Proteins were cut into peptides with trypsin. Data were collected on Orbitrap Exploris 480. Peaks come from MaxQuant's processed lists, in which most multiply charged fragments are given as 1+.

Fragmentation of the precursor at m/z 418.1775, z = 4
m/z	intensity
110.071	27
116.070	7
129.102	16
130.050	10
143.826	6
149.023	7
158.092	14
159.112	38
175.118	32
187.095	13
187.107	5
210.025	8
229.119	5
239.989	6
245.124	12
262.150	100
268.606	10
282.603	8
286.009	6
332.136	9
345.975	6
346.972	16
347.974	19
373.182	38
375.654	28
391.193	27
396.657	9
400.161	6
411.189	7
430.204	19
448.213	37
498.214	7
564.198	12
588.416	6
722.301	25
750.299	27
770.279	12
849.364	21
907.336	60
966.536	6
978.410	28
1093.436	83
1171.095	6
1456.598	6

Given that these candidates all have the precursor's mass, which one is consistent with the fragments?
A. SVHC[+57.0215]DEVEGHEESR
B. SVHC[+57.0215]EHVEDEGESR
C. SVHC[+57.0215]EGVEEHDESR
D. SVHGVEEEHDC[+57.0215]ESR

B, i.e. SVHC[+57.0215]EHVEDEGESR. Matched fragment ions of the b and y series: 4 for A, 10 for B, 4 for C and 4 for D.

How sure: near certain, 99%
Peak annotations: 110.071 (immonium H) | 158.092 (y1-NH3) | 159.112 (a2) | 175.118 (y1) | 187.095 (y3-H2O 2+) | 187.107 (b2) | 229.119 (int. VE) | 245.124 (y2-NH3) | 262.150 (y2) | 373.182 (y3-H2O) | 375.654 (b6 2+) | 391.193 (y3) | 430.204 (y4-H2O) | 448.213 (y4) | 564.198 (int. HC[+57.0215]EH) | 722.301 (a6) | 750.299 (b6) | 849.364 (b7) | 978.410 (b8) | 1093.436 (b9)